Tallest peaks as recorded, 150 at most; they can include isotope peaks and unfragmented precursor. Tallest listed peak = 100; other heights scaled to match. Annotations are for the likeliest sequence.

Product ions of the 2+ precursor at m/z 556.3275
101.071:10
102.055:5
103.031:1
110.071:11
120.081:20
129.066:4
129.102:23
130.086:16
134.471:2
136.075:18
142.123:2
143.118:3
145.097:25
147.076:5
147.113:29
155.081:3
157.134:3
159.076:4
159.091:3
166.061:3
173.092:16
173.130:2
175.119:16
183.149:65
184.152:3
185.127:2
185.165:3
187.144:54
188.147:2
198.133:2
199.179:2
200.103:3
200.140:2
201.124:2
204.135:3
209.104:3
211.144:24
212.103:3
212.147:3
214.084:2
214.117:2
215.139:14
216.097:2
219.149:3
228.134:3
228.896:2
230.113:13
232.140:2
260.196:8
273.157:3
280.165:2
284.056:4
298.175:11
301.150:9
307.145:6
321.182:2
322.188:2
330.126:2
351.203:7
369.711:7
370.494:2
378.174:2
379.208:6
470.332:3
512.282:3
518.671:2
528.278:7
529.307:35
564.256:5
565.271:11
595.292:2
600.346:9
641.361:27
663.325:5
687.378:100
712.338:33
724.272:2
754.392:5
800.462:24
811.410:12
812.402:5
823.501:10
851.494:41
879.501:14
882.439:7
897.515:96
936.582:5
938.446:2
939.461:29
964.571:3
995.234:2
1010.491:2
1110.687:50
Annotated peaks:
175.119  y1
529.307  y5
600.346  y6
687.378  y7
800.462  y8
897.515  y9
215.139  b2
512.282  y5-17
879.501  y9-18
187.144  a2
280.165  int PLS-18
298.175  int PLS
188.147  a2 iso1
Best candidate: TLPLSAPSGLR, very strong
PTMs: none; Formula: C49H86N14O15; Bond coverage: 6 of 10; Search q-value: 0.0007; Taxon: Danio rerio; Observed mass: 1110.640 Da; Order taken from the database: T1-L2, P7-L10

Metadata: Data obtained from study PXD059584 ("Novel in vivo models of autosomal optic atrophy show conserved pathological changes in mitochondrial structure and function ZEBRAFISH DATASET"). Organism: Danio rerio. 25 larval heads lysed in LYSE buffer with beads and sonication; iST kit (PreOmics) digestion; C18 nano-LC (Ultimate 3000 RSLCnano) on Q Exactive, HCD; MaxQuant label-free quantification. Recorded for this sample: material: larval heads. Enzyme: trypsin. Run on Q Exactive. Note that fragments of known charge are reported as if singly charged.